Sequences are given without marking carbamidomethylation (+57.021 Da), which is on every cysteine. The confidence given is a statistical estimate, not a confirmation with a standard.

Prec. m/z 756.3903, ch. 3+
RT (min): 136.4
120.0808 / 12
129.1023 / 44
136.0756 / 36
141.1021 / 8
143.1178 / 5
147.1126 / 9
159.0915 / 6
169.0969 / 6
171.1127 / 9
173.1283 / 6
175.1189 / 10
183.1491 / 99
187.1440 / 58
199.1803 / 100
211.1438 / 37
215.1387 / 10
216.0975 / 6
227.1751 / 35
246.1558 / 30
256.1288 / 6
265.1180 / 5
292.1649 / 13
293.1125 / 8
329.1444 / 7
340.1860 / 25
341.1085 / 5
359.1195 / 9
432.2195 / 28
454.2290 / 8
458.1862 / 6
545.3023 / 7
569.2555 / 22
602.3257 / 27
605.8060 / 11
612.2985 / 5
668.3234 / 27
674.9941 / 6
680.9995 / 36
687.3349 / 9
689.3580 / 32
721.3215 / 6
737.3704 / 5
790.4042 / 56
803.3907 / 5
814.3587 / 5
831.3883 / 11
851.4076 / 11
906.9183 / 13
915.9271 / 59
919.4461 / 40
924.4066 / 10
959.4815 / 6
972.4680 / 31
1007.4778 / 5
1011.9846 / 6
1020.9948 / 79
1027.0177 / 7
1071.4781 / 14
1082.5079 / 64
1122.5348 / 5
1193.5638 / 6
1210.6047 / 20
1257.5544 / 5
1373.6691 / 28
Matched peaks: 136.0756 Imm-Y | 143.1178 internal GI-CO | 171.1127 internal GI | 175.1189 y1 | 183.1491 internal LP-CO | 199.1803 a2 | 211.1438 internal LP | 227.1751 b2 | 246.1558 y2 | 265.1180 internal YE-CO | 292.1649 internal YK | 293.1125 internal YE | 329.1444 internal NDV | 340.1860 internal PIE | 341.1085 internal END-H2O | 359.1195 internal END | 432.2195 y4 | 454.2290 internal PIEN | 458.1862 internal ENDV | 545.3023 y5 | 569.2555 internal PIEND | 602.3257 y6 | 605.8060 y11²⁺ | 668.3234 internal PIENDV | 680.9995 y18³⁺ | 687.3349 y12²⁺ | 689.3580 y7 | 790.4042 y8 | 851.4076 y15²⁺ | 906.9183 y16-H2O²⁺ | 915.9271 y16²⁺ | 919.4461 y9 | 972.4680 y17²⁺ | 1011.9846 y18-H2O²⁺ | 1020.9948 y18²⁺ | 1082.5079 y10 | 1210.6047 y11 | 1373.6691 y12
Possible peptides: {"LLPIENDVYKYETSGIGEAR": "confident, 99%"}
Chemical formula: C101H159N25O34; Monoisotopic mass: 2266.1481 Da; Intensity explained: 80%; Backbone bonds with an ion: 15 of 19; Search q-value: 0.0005; From protein: Syntaxin-binding protein 1 (STXBP1, P61764); Protein's organism: Homo sapiens; Measured neutral mass: 2266.149 Da

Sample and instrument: The sample analysed here came from Homo sapiens. Recorded for this sample: material: brain; extract: sarkosyl-insoluble fraction; clinical group: Parkinson's disease; method: label-free LC-MS/MS, Q Exactive Plus. The proteins had been digested by trypsin. Dissociation method: HCD.